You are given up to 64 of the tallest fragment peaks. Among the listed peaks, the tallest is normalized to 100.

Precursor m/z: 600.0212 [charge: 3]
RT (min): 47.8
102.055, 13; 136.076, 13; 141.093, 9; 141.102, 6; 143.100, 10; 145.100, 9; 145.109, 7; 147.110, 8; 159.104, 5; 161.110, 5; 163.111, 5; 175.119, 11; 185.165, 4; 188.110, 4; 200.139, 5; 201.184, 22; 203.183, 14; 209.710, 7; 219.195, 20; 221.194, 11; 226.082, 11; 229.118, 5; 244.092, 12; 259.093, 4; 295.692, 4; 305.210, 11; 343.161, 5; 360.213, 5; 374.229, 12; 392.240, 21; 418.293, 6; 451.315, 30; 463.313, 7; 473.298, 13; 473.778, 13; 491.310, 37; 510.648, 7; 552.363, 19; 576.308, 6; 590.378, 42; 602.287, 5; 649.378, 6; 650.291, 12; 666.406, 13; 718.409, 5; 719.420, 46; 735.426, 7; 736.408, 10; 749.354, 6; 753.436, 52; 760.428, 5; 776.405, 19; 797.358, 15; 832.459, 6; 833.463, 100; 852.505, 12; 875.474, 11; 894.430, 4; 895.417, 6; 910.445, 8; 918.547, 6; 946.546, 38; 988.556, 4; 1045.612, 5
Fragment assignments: 102.055 -> imm E; 226.082 -> int EN-H2O; 229.118 -> int VE; 244.092 -> int EN; 305.210 -> tag ion; 343.161 -> int VEN; 392.240 -> b1; 451.315 -> y1; 463.313 -> a2; 473.298 -> b2-H2O; 491.310 -> b2; 552.363 -> y2; 590.378 -> b3; 649.378 -> y3-NH3; 666.406 -> y3; 719.420 -> b4; 735.426 -> y4-H2O; 736.408 -> y4-NH3; 753.436 -> y4; 833.463 -> b5; 852.505 -> y5; 918.547 -> a6; 946.546 -> b6; 1045.612 -> b7
Likeliest peptide: (itraq8)-SVVENLVSNTK(itraq8)
Posterior probability: 0.99
Close rivals: nothing close
Elemental formula: C64[13C]14H136N20[15N]2O25
Calculated monoisotopic mass: 1797.0457 Da
Share of listed intensity explained: 60%
Bonds covered: 10 of 10
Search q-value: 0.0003
Observed mass: 1797.042 Da
Order not shown by the fragments: none

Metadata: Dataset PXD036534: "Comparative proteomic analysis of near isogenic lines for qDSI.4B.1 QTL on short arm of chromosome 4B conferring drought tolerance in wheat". Derived from Triticum aestivum. Experimental condition: strain: near-isogenic line pair qDSI.4B.1-8; material: flag leaf; time: 7 days after anthesis; fraction: 8. Cleaved with trypsin. What were the spectra measured on? Q Exactive HF.